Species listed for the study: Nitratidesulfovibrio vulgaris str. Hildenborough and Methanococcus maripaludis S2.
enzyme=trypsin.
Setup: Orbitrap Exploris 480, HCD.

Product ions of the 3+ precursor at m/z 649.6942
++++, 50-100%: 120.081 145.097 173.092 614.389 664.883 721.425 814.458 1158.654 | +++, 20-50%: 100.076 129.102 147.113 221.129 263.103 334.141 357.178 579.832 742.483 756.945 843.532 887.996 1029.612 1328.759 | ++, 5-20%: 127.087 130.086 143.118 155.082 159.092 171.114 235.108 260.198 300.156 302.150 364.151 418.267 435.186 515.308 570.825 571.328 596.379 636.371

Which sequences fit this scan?
  ATFDALGIEWTKPVGTIK (0.99)

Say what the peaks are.
- 147.11: y1
- 260.20: y2
- 418.27: y4
- 614.39: y6
- 742.48: y7
- 843.53: y8
- 1029.61: y9
- 515.31: y9++
- 1158.65: y10
- 579.83: y10++
- 636.37: y11++
- 1328.76: y12
- 664.88: y12++
- 721.43: y13++
- 756.95: y14++
- 814.46: y15++
- 888.00: y16++
- 173.09: b2
- 435.19: b4
- 129.10: y1-H2O
- 130.09: y1-NH3
- 596.38: y6-H2O
- 570.83: y10-H2O++
- 155.08: b2-H2O
- 302.15: b3-H2O
- 145.10: a2
- 143.12: int. LG-CO
- 171.11: int. LG
- 235.11: int. FD-CO
- 263.10: int. FD
- 300.16: int. DAL
- 334.14: int. FDA
- 357.18: int. DALG
- 364.15: int. TFD
- 120.08: imm. F
- 159.09: imm. W
- 571.33: y10-H2O++ M+1

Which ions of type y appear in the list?
y1, y2, y4, y6, y7, y8, y9, y10, y11, y12, y13, y14, y15 and y16.